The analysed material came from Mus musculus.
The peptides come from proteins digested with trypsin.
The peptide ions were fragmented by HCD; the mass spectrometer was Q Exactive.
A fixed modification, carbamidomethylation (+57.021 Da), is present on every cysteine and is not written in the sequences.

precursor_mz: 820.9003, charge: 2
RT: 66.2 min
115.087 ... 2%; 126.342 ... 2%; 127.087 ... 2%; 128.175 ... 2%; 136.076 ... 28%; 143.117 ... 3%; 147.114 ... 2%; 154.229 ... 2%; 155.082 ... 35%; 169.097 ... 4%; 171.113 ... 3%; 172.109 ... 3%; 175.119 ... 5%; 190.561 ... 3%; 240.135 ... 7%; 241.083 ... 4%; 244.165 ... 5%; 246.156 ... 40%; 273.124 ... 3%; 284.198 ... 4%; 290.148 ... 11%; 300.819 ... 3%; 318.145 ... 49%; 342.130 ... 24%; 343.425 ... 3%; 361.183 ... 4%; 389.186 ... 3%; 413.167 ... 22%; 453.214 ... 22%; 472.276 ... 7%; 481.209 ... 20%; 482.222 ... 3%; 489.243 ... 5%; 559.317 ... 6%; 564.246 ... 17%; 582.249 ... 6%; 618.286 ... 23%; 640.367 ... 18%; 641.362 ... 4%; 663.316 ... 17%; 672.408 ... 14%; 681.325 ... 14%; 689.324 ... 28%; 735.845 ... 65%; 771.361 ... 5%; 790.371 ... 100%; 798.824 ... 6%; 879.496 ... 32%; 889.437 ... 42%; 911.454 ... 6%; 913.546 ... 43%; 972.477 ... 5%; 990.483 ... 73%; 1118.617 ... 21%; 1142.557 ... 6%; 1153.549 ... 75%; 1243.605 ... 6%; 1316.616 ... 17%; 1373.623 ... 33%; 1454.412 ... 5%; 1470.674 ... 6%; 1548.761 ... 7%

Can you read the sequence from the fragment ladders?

A precursor at m/z 820.9003 with charge 2+ means a neutral mass of 1639.786 Da.

y series (read from the C-terminus; start 19.018, water plus a proton):
y1 175.119: +156.101 = R
y2 246.156: +71.037 = A
y3 361.183: +115.027 = D
y4 489.243: +128.060 = Q
y5 618.286: +129.043 = E
y6 689.324: +71.038 = A
y7 790.371: +101.047 = T
y8 889.437: +99.066 = V
y9 990.483: +101.046 = T
y10 1153.549: +163.066 = Y
y11 1316.616: +163.067 = Y
y12 1373.623: +57.007 = G
y13 1470.674: +97.051 = P
From the final y ion to the whole peptide (MH+): 170.12 = a gap that may be A + V, or G + L/I (this step gives no order)

Reading, N- to C-terminus: [170.12 Da]PGYYTVTAEQDAR (unresolved stretches are given as masses).

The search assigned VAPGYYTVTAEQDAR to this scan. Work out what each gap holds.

Gap 170.12 -> VA (170.106)
Calculated mass 1639.784 Da; observed 1639.786 Da.

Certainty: 99%
What each peak is: y7 at 790.37, y10 at 1153.55, y9 at 990.48, y13 2+ at 735.85, int. PGY at 318.15, y8 at 889.44, y2 at 246.16, int. PG at 155.08, y12 at 1373.62, imm. Y at 136.08, y6 at 689.32, y5 at 618.29, int. PGYY at 481.21, y11 at 1316.62, int. PGYYTV at 681.33, y13 at 1470.67, y14 2+ at 771.36, y1 at 175.12, y4 at 489.24, y9-H2O at 972.48, int. AP at 169.10, y3 at 361.18, b2 at 171.11, a2 at 143.12, int. PG-CO at 127.09